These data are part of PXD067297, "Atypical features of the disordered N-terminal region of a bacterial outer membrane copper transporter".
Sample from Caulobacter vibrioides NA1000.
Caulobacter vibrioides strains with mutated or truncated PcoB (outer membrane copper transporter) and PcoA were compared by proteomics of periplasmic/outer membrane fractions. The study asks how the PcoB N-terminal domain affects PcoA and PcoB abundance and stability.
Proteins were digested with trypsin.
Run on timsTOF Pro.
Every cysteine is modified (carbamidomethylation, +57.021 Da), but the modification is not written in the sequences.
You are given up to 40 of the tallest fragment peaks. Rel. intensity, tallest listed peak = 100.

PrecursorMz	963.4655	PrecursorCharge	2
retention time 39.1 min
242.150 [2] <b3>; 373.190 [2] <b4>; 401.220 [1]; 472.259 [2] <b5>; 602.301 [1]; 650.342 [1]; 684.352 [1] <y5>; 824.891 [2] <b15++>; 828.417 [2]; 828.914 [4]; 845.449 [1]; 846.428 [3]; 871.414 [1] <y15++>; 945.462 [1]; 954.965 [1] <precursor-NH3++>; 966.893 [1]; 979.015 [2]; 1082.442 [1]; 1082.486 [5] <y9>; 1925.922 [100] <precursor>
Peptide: ALGMVMQLPEGDRYSMK
Match confidence: 90%
Alternative assignments: none in contention
Modified residues: none | Formula: C82H136N22O25S3 | Monoisotopic mass: 1924.9209 Da | Precursor error: -2.3 ppm | Matched intensity: 87% | Cleavages seen: 7 of 16 | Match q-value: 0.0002 | Order taken from the database: A1-L2, M6-L8, P9-D12, R13-S15, M16-K17